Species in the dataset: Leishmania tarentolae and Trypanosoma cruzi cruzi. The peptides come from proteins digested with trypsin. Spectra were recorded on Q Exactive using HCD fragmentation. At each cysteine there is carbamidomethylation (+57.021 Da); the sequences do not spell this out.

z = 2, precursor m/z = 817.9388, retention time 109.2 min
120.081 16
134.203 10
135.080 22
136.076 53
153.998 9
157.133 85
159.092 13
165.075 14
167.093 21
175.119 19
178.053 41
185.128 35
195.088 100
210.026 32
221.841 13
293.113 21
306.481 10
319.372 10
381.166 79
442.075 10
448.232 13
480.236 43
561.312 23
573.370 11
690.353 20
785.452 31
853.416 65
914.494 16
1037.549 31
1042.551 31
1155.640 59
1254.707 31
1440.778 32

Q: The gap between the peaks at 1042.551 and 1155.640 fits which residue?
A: Delta = 113.089; match: leucine or isoleucine (L/I) (residue mass 113.084).

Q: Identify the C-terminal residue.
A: R (arginine).

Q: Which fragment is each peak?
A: 175.12 is y1, 573.37 is y5, 785.45 is y7, 914.49 is y8, 1042.55 is y9, 1155.64 is y10, 1254.71 is y11, 1440.78 is y12, 195.09 is b2, 381.17 is b3, 480.24 is b4, 167.09 is a2, 157.13 is internal IA-CO, 185.13 is internal IA, 159.09 is Imm-W

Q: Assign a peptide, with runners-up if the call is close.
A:
  GHWVLQEPDIAITR (very high, 99%)

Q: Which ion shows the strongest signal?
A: The ion observed at m/z 195.088 is b2. It represents the first 2 residues (GH), charge 1+.